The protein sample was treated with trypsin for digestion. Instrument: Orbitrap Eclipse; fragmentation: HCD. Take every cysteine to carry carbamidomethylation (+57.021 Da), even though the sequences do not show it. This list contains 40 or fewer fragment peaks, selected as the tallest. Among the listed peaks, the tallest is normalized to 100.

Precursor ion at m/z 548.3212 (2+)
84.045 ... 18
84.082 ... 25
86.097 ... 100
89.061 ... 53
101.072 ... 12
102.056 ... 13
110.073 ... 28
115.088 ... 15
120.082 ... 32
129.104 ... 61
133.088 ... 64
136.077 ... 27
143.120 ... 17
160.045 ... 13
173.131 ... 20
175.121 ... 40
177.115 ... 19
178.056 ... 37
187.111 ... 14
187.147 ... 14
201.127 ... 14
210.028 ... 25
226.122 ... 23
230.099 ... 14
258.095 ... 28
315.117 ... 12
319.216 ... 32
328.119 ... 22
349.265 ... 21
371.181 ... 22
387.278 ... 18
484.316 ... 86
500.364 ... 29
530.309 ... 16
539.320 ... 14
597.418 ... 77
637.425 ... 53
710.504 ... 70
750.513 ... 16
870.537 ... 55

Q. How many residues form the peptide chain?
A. 10 residues.

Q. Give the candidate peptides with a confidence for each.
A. {"AGPCILPIVR": "95%"}

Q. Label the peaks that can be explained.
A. 86.097 = imm L/I; 101.072 = a_2; 175.121 = y_1; 226.122 = b_3; 315.117 = int GPC; 371.181 = int PCI; 387.278 = y_3; 539.320 = precursor-18^2; 597.418 = y_5; 710.504 = y_6; 870.537 = y_7

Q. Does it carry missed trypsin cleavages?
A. The peptide contains none.

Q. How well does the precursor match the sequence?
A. Theory gives m/z 548.3208; the error is then +0.7 ppm.

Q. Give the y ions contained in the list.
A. y1, y3, y5, y6 and y7.